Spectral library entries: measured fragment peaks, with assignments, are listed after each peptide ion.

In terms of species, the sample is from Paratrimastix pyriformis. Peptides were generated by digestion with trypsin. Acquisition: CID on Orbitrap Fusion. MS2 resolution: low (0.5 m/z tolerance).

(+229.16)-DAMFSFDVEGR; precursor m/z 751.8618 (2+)
- 1348.72 7
- 1347.76 13
- 1346.77 15
- 1345.69 5
- 1344.74 5
- 1328.77 6 b10
- 1273.72 6
- 1271.72 31 b9
- 1158.63 21 y10
- 1142.70 12 b8
- 1087.62 11 y9
- 1043.59 100 b7
- 956.52 16 y8
- 928.42 6 b6
- 925.49 7
- 924.49 4
- 910.55 4 b6-H2O
- 809.38 12 y7
- 781.40 10 b5
- 742.79 18 precursor-H2O++
- 736.79 4
- 730.69 4
- 725.03 3
- 722.50 5 y6
- 694.33 16 b4
- 666.26 4 a4
- 661.26 15
- 625.39 13
- 579.27 3
- 578.28 4
- 577.23 3
- 575.29 4 y5
- 547.24 16 b3
- 519.28 3 a3
- 460.27 58 y4
- 416.23 11 b2
- 388.31 4 a2
- 345.21 17 b1
- 273.36 3
- 232.28 15 y2
Estimated probability: 0.99